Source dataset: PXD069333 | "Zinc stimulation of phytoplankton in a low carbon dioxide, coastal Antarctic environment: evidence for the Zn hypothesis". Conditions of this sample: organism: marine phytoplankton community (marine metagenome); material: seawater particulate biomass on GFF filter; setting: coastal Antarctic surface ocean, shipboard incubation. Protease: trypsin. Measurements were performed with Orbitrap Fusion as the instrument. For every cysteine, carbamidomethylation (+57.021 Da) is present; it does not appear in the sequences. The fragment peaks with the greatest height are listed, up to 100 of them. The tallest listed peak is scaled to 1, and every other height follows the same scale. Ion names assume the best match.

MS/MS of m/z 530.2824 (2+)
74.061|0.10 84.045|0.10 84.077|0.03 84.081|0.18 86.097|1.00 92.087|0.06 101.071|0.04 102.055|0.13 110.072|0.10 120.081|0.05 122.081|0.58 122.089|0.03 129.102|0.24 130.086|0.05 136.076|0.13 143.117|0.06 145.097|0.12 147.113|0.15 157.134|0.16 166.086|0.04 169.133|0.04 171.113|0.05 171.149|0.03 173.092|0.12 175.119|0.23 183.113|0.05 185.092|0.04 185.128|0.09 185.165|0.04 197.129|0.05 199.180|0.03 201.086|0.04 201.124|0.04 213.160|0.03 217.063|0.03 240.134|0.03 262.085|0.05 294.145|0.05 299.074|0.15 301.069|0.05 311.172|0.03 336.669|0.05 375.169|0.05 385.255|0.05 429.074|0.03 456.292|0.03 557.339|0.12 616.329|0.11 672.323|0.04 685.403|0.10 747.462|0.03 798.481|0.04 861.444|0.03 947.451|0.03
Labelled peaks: 74.061 is immonium T | 84.045 is immonium Q-NH3 | 86.097 is immonium L/I | 101.071 is immonium Q | 175.119 is y1 | 262.085 is b2 | 311.172 is b3-CH4SO | 375.169 is b3 | 385.255 is y3 | 456.292 is y4 | 557.339 is y5 | 685.403 is y6 | 798.481 is y7
Possible sequences:
- M(ox)NLQTAPIR (prob. 99%)
Calculated monoisotopic mass: 1058.5543 Da
Matched intensity: 36%
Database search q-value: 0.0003
Measured neutral mass: 1058.550 Da